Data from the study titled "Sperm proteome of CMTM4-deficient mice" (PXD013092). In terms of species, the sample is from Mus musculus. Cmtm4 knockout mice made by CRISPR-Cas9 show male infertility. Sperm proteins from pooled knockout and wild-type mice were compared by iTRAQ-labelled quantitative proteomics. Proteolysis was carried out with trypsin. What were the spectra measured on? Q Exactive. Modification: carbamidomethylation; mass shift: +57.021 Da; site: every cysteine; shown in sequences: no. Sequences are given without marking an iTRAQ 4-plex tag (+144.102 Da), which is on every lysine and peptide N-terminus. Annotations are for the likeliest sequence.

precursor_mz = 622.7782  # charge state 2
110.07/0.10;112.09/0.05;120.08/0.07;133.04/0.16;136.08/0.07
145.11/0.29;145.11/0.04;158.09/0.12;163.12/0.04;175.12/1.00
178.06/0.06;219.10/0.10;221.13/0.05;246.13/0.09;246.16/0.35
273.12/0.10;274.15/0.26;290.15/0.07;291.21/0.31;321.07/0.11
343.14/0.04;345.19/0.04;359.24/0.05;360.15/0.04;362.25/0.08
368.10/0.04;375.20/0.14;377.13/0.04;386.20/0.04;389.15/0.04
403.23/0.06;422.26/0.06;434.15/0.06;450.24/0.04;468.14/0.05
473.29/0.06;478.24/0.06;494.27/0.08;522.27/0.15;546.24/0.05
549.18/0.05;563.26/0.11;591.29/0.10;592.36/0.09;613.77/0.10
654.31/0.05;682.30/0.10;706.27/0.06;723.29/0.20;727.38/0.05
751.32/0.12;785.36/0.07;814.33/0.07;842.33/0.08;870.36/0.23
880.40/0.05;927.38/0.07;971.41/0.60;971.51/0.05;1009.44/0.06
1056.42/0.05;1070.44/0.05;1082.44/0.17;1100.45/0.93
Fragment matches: 175.12 y1, 290.15 y2, 403.23 y3, 563.26 y4, 723.29 y5, 870.36 y6, 971.41 y7, 274.15 b1, 375.20 b2, 522.27 b3, 682.30 b4, 842.33 b5, 1070.44 b7, 158.09 y1-NH3, 273.12 y2-NH3, 386.20 y3-NH3, 546.24 y4-NH3, 706.27 y5-NH3, 246.16 a1, 494.27 a3, 654.31 a4, 814.33 a5, 613.77 parent-H2O^2, 321.07 internal CC, 389.15 internal CID, 434.15 internal CCI, 468.14 internal FCC, 549.18 internal CCID, 112.09 imm(R-NH3), 120.08 imm(F), 133.04 imm(C(cam)), 145.11 tag ion
Leading candidate: ETFCCIDR
Match confidence: confident, 99%
Alternative assignments: n/a
PTMs: only the fixed ones; Chemical formula: C48[13C]3H81N14[15N]O17S2; Matched intensity: 61%; Cleavages seen: 7 of 7; Taxon: Mus musculus; Observed mass: 1243.542 Da; Order taken from the database: none